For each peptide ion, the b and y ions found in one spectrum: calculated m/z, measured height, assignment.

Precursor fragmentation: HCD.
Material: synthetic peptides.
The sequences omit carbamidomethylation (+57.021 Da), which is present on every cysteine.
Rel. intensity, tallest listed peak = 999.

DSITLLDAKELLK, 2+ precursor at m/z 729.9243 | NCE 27
147.113	270 = y1;
203.066	100 = b2;
260.197	150 = y2;
316.150	190 = b3;
373.281	100 = y3;
417.198	490 = b4;
465.287	50 = y8^2;
502.324	110 = y4;
521.829	120 = y9^2;
530.282	210 = b5;
572.353	699 = y10^2;
628.895	380 = y11^2;
630.419	110 = y5;
643.366	120 = b6;
672.411	240 = y12^2;
701.456	280 = y6;
758.393	50 = b7;
816.483	839 = y7;
829.430	50 = b8;
929.567	999 = y8;
957.525	20 = b9;
1042.651	500 = y9;
1086.568	140 = b10;
1143.698	629 = y10;
1199.652	180 = b11;
1256.782	40 = y11;
1312.736	120 = b12

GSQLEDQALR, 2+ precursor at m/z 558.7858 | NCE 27
145.061	70 = b2;
175.119	130 = y1;
273.119	340 = b3;
288.203	100 = y2;
359.240	120 = y3;
366.188	10 = y6^2;
386.203	110 = b4;
422.730	10 = y7^2;
486.759	100 = y8^2;
487.299	150 = y4;
515.246	50 = b5;
530.275	20 = y9^2;
602.326	490 = y5;
731.368	999 = y6;
829.369	20 = b8;
844.452	759 = y7;
972.511	50 = y8

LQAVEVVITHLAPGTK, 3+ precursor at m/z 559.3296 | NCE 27
147.113	10 = y1;
242.150	400 = b2;
313.187	120 = b3;
362.211	20 = y7^2;
402.235	190 = y4;
412.255	20 = b4;
412.735	30 = y8^2;
469.277	40 = y9^2;
473.272	70 = y5;
518.811	80 = y10^2;
568.345	100 = y11^2;
586.356	40 = y6;
632.867	230 = y12^2;
682.401	230 = y13^2;
717.919	999 = y14^2;
723.415	70 = y7;
781.949	90 = y15^2;
824.462	110 = y8;
937.547	110 = y9;
1036.615	80 = y10;
1135.683	20 = y11;
1264.726	20 = y12

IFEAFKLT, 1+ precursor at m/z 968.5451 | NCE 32
261.160	729 = b2;
361.245	519 = y3;
390.202	949 = b3;
461.239	999 = b4;
508.313	180 = y4;
579.350	70 = y5;
608.308	390 = b5;
708.393	50 = y6;
736.403	270 = b6;
849.487	989 = b7

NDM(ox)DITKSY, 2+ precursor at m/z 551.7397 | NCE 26
182.081	649 = y1;
230.077	430 = b2;
269.113	999 = y2;
377.113	270 = b3;
397.208	470 = y3;
417.687	80 = b7^2;
437.205	260 = y7^2;
461.203	190 = b8^2;
492.139	380 = b4;
494.718	290 = y8^2;
498.256	879 = y4;
605.224	350 = b5;
611.340	330 = y5;
706.271	310 = b6;
726.367	669 = y6;
834.366	210 = b7;
873.402	629 = y7;
921.398	410 = b8;
988.429	150 = y8

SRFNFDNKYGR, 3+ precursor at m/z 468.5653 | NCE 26
175.119	40 = y1;
198.106	20 = y3^2;
232.140	160 = y2;
244.140	60 = b2;
253.130	20 = b4^2;
262.153	110 = y4^2;
319.174	939 = y5^2;
326.664	20 = b5^2;
376.688	60 = y6^2;
384.177	40 = b6^2;
391.209	30 = b3;
395.204	999 = y3;
441.199	10 = b7^2;
450.222	40 = y7^2;
505.252	380 = b4;
523.299	200 = y4;
580.778	60 = y9^2;
586.778	30 = b9^2;
637.342	190 = y5;
652.320	170 = b5;
752.369	90 = y6;
767.347	919 = b6;
881.390	180 = b7;
899.437	20 = y7;
1009.485	10 = b8

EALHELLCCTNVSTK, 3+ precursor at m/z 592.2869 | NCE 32
147.113	276 = y1;
201.087	53 = b2;
248.160	289 = y2;
325.179	26 = y6^2;
335.193	855 = y3;
347.182	66 = b6^2;
403.724	66 = b7^2;
405.195	79 = y7^2;
434.261	329 = y4;
451.230	197 = b4;
483.739	39 = b8^2;
485.210	368 = y8^2;
541.752	26 = y9^2;
548.304	579 = y5;
580.273	539 = b5;
649.352	999 = y6;
693.357	986 = b6;
731.345	26 = y12^2;
787.887	13 = y13^2;
806.441	500 = b7;
809.382	959 = y7;
966.471	92 = b8;
969.413	473 = y8;
1082.497	39 = y9;
1324.624	13 = y11

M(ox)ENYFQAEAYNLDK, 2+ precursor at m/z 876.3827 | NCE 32
147.113	160 = y1;
262.140	410 = y2;
277.085	999 = b2;
375.224	260 = y3;
391.128	959 = b3;
462.227	20 = y8^2;
489.267	579 = y4;
554.192	539 = b4;
652.330	460 = y5;
701.260	80 = b5;
723.367	539 = y6;
829.319	20 = b6;
852.410	390 = y7;
900.356	40 = b7;
923.447	689 = y8;
1051.505	400 = y9;
1100.435	20 = b9;
1198.574	619 = y10;
1361.637	210 = y11;
1475.680	120 = y12;
1604.723	20 = y13

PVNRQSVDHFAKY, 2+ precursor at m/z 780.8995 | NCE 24
310.176	170 = y2;
311.171	20 = b3;
381.213	110 = y3;
448.733	20 = b8^2;
467.272	20 = b4;
517.262	200 = b9^2;
528.282	70 = y4;
590.797	290 = b10^2;
626.315	539 = b11^2;
665.341	250 = y5;
682.363	20 = b6;
682.839	20 = y11^2;
690.363	999 = b12^2;
780.367	140 = y6;
879.436	10 = y7;
896.458	310 = b8;
1033.517	80 = b9;
1180.586	70 = b10;
1251.623	90 = b11

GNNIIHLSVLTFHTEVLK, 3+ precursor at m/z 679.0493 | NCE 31
147.113	649 = y1;
172.072	559 = b2;
260.197	330 = y2;
286.115	759 = b3;
359.265	90 = y3;
363.711	340 = y6^2;
399.199	430 = b4;
425.233	40 = b8^2;
437.245	220 = y7^2;
487.769	190 = y8^2;
488.308	90 = y4;
512.283	110 = b5;
544.311	100 = y9^2;
581.833	50 = b11^2;
589.356	509 = y5;
593.845	30 = y10^2;
637.361	130 = y11^2;
649.342	210 = b6;
693.903	200 = y12^2;
723.896	50 = b13^2;
726.414	699 = y6;
762.426	999 = b7;
774.420	70 = b14^2;
818.975	450 = y14^2;
838.941	330 = b15^2;
849.458	200 = b8;
873.483	480 = y7;
875.517	140 = y15^2;
888.476	200 = b16^2;
932.538	110 = y16^2;
945.018	40 = b17^2;
948.526	220 = b9;
974.531	440 = y8;
1061.610	160 = b10;
1087.615	260 = y9;
1162.658	90 = b11;
1186.683	80 = y10;
1273.715	360 = y11;
1309.726	50 = b12;
1386.799	210 = y12

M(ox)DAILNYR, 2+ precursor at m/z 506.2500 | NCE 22
175.119	40 = y1;
263.070	539 = b2;
334.107	669 = b3;
338.182	110 = y2;
339.700	10 = y5^2;
447.191	320 = b4;
452.225	390 = y3;
560.275	60 = b5;
565.309	999 = y4;
674.318	20 = b6;
678.393	519 = y5;
749.430	320 = y6;
864.457	100 = y7